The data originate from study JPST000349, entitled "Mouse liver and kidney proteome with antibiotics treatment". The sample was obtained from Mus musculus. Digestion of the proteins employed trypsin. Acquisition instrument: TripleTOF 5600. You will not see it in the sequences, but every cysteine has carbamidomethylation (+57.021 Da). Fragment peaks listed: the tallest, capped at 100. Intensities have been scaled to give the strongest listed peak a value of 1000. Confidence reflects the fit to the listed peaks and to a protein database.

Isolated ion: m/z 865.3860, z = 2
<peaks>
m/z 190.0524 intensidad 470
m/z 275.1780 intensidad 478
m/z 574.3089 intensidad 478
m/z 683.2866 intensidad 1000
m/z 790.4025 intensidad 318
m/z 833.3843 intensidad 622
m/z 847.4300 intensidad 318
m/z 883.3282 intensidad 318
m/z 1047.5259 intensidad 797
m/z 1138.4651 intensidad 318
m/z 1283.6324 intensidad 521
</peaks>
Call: (+42.01)-M(+15.99)EQHVEAGSELGEQK
Confidence in the match: 0.90
Mods: acetylation on the N-terminus and oxidation on M1 | Intensity explained: 69% | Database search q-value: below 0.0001 | Residues the ladder does not order: E2-Q3, H4-V5, E6-A7, S9-E10, L11-E13, Q14-K15
Annotated peaks: 683.2866 b5, 1283.6324 y12, 275.1780 y2, 574.3089 y5, 190.0524 b1, 790.4025 y7, 847.4300 y8, 1138.4651 b10-H2O